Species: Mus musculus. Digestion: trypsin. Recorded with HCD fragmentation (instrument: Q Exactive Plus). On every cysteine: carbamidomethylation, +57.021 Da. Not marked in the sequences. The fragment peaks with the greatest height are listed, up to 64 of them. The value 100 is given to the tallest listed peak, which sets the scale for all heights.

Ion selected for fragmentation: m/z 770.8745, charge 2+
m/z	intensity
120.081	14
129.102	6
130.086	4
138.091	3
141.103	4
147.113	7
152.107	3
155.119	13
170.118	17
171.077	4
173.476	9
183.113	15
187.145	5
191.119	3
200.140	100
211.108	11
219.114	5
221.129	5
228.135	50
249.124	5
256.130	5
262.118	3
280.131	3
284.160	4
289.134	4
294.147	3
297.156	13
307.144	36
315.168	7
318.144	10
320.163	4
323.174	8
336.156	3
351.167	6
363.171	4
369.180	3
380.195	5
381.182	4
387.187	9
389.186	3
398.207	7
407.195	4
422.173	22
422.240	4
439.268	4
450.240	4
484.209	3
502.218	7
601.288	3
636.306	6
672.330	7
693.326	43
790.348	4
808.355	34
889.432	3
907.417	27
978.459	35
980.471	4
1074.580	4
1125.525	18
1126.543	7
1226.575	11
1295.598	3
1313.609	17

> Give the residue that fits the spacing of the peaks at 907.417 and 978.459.
Observed difference: 71.042. Matching residue: alanine (A). Residue mass: 71.037.

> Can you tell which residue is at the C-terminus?
K, lysine.

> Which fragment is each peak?
120.081 is Imm-F | 129.102 is y1-H2O | 130.086 is y1-NH3 | 147.113 is y1 | 191.119 is internal-FA-CO | 200.140 is a2 | 211.108 is b2-NH3 | 219.114 is internal-FA | 221.129 is internal-TF-CO | 228.135 is b2 | 249.124 is internal-TF | 289.134 is y2-H2O | 297.156 is b3-H2O | 307.144 is y2 | 315.168 is b3 | 318.144 is internal-STF-H2O | 320.163 is internal-TFA | 336.156 is internal-STF | 387.187 is internal-DGK(hib) | 398.207 is b4-H2O | 407.195 is internal-STFA | 422.173 is y3 | 502.218 is internal-DGK(hib)D | 636.306 is y4 | 693.326 is y5 | 790.348 is y6-H2O | 808.355 is y6 | 907.417 is y7 | 978.459 is y8 | 1125.525 is y9 | 1226.575 is y10 | 1295.598 is y11-H2O | 1313.609 is y11

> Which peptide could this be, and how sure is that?
  NLSTFAVDGK(hib)DCK	good

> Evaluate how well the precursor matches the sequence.
With a calculated m/z of 770.8692, the error comes to +6.8 ppm.

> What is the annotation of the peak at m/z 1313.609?
For m/z 1313.609, the assignment is y11: the last 11 residues (STFAVDGKDCK), charge 1+.

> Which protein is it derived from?
Glutamine amidotransferase-like class 1 domain-containing protein 3, mitochondrial (Gatd3, Q9D172), residues 140 to 152.